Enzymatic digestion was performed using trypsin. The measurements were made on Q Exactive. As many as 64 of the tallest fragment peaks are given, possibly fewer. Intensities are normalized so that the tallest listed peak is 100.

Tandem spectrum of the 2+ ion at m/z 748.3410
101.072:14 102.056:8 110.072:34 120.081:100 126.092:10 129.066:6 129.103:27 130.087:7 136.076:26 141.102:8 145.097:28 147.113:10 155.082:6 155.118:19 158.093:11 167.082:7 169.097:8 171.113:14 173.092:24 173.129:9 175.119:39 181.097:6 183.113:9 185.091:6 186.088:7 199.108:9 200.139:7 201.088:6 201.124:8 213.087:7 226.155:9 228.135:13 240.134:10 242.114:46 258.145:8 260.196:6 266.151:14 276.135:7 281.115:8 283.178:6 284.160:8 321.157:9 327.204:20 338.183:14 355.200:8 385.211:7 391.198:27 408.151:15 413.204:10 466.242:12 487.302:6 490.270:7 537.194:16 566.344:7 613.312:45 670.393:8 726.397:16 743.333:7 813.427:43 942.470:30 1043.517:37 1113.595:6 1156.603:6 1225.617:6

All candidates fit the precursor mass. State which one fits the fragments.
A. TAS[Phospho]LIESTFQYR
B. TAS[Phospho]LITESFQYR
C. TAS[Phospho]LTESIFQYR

C; TAS[Phospho]LTESIFQYR.

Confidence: fairly high
Assigned peaks:
101.072 immonium Q
102.056 immonium E
120.081 immonium F
136.076 immonium Y
145.097 a2
155.082 b2-H2O
158.093 y1-NH3
173.092 b2
173.129 int SI-CO
175.119 y1
183.113 int SI-H2O
201.124 int SI
242.114 b3-H3PO4
276.135 int FQ
321.157 y2-NH3
338.183 y2
355.200 b4-H3PO4
466.242 y3
613.312 y4
726.397 y5
813.427 y6
942.470 y7
1043.517 y8
1156.603 y9
1225.617 y10-H3PO4